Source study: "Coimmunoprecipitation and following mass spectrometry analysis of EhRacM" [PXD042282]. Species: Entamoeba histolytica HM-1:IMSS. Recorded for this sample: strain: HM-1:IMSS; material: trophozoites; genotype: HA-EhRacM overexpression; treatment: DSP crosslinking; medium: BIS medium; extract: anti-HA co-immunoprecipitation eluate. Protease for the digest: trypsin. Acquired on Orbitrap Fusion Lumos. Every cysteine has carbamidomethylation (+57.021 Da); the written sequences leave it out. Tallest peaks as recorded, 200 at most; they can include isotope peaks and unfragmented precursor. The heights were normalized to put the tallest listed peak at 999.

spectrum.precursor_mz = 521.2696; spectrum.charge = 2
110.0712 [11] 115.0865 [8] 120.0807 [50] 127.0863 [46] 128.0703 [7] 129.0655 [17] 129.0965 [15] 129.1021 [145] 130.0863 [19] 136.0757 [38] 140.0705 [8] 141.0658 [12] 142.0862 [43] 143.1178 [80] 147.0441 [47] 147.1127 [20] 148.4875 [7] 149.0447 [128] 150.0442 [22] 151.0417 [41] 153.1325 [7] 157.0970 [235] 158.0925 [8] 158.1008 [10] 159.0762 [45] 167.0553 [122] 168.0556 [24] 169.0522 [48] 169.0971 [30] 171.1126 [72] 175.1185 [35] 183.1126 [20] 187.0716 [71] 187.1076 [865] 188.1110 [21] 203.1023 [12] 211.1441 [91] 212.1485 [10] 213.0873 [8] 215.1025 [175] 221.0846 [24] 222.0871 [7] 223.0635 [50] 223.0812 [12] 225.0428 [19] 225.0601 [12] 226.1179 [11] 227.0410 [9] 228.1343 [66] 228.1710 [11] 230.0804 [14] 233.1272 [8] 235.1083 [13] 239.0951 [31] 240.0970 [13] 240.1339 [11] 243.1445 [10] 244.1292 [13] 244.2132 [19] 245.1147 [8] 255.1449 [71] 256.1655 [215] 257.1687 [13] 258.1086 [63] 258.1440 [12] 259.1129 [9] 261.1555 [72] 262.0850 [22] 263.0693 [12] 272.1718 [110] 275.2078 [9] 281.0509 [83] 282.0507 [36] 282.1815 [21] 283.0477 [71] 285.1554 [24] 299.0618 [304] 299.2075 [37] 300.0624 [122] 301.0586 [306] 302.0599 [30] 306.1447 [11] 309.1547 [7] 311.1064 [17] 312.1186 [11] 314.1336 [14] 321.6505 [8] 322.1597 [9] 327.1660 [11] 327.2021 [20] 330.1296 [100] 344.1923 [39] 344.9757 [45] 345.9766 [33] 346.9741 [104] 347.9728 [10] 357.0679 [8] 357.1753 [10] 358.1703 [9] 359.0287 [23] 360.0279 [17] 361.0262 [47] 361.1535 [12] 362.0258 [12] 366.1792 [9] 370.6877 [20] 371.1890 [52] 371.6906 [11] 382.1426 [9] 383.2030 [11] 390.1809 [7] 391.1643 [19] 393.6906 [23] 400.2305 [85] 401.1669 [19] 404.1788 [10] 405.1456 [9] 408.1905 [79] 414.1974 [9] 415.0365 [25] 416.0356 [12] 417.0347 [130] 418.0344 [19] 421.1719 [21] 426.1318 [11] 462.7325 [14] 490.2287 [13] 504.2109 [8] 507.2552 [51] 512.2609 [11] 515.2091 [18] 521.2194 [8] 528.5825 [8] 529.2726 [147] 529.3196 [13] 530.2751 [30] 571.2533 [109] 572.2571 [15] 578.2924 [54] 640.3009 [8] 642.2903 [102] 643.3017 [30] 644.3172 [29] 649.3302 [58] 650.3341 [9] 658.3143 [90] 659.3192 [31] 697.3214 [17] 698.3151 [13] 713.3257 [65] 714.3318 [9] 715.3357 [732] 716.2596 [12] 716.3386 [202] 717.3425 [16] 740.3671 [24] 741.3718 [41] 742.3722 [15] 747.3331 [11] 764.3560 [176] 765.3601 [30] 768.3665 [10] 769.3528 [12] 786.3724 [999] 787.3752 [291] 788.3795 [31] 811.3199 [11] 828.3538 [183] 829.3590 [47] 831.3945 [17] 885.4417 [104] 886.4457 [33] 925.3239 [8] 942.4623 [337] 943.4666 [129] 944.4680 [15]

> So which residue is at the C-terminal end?
Arginine, i.e. R.

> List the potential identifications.
VGVAGEEQPR
Confidence in the match: very strong
Close rivals: none found

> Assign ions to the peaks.
129.1021 a2 | 157.0970 b2 | 158.0925 y1-NH3 | 158.1008 b2 M+1 | 175.1185 y1 | 228.1343 int. GVA | 228.1710 a3 | 240.0970 int. AGE-H2O | 255.1449 y2-NH3 | 256.1655 b3 | 257.1687 b3 M+1 | 258.1086 int. AGE | 259.1129 int. AGE M+1 | 272.1718 y2 | 285.1554 int. GVAG | 299.2075 a4 | 327.2021 b4 | 357.1753 int. VAGE | 358.1703 y6++ | 383.2030 y3-NH3 | 393.6906 y7++ | 400.2305 y3 | 462.7325 y9-H2O++ | 512.2609 p-H2O++ | 529.2726 y4 | 530.2751 y4 M+1 | 640.3009 y5-H2O | 658.3143 y5 | 659.3192 y5 M+1 | 697.3214 y6-H2O | 698.3151 y6-NH3 | 715.3357 y6 | 716.3386 y6 M+1 | 717.3425 y6 M+2 | 768.3665 y7-H2O | 769.3528 y7-NH3 | 786.3724 y7 | 787.3752 y7 M+1 | 788.3795 y7 M+2 | 885.4417 y8 | 886.4457 y8 M+1 | 942.4623 y9 | 943.4666 y9 M+1 | 944.4680 y9 M+2

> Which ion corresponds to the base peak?
Identity of m/z 786.3724: y7 - the last 7 residues (AGEEQPR), charge 1+.

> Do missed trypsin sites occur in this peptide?
No.